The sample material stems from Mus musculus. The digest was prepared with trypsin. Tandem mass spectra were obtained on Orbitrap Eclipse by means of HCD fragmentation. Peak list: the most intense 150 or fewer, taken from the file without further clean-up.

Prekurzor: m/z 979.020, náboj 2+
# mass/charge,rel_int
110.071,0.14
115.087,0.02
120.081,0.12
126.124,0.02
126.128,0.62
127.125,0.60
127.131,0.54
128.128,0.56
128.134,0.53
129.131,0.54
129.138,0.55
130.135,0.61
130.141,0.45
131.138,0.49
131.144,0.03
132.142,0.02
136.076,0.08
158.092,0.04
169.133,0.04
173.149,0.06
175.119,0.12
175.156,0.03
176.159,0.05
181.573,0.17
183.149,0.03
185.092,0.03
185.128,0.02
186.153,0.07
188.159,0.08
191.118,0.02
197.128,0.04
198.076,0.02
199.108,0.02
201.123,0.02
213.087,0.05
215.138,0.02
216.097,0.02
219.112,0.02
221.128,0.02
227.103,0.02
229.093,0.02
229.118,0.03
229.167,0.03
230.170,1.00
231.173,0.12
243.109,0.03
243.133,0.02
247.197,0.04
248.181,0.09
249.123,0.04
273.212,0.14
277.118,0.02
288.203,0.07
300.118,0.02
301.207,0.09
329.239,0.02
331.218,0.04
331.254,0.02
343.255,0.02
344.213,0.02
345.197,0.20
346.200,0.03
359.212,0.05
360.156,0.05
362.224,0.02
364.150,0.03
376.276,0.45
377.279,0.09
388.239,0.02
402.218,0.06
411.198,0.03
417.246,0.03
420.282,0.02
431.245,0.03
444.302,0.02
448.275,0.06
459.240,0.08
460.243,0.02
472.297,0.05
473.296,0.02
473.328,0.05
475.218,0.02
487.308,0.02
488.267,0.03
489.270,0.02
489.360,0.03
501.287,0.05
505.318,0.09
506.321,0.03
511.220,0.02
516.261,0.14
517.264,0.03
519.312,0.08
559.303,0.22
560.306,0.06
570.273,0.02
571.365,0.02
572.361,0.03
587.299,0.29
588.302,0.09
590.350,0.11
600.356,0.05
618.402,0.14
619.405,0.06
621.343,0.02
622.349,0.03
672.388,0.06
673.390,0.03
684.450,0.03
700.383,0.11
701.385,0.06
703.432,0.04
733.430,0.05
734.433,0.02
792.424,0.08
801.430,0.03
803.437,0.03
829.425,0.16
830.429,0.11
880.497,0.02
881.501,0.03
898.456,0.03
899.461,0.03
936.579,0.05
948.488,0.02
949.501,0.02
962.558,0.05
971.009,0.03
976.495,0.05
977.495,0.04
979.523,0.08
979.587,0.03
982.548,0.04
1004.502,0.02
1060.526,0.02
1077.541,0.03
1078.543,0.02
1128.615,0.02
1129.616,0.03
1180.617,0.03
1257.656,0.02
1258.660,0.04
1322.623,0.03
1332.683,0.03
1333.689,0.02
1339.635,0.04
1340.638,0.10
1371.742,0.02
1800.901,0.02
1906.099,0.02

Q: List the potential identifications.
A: [TMT6plex]-DNGAIEFTFDLEK[TMT6plex]
Probability correct: 99%

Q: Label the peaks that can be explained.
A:
mz,ion
120.081,immonium F
126.124,reporter ion
126.128,reporter ion
127.125,reporter ion
127.131,reporter ion
128.128,reporter ion
128.134,reporter ion
129.131,reporter ion
129.138,reporter ion
130.135,reporter ion
130.141,reporter ion
131.138,reporter ion
131.144,reporter ion
132.142,reporter ion isotope
230.170,cleaved tag
231.173,cleaved tag isotope
243.109,internal NGA
345.197,b1
346.200,b1 isotope
364.150,internal TFD
376.276,y1
377.279,y1 isotope
431.245,a2
459.240,b2
460.243,b2 isotope
487.308,y2-H2O
488.267,a3
505.318,y2
506.321,y2 isotope
511.220,internal FTFD
516.261,b3
517.264,b3 isotope
559.303,a4
560.306,a4 isotope
570.273,b4-NH3
587.299,b4
588.302,b4 isotope
618.402,y3
619.405,y3 isotope
672.388,a5
673.390,a5 isotope
700.383,b5
701.385,b5 isotope
733.430,y4
734.433,y4 isotope
801.430,a6
829.425,b6
830.429,b6 isotope
880.497,y5
881.501,y5 isotope
976.495,b7
977.495,b7 isotope
1077.541,b8
1078.543,b8 isotope
1128.615,y7
1129.616,y7 isotope
1257.656,y8
1339.635,b10

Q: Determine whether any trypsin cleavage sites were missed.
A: There are none.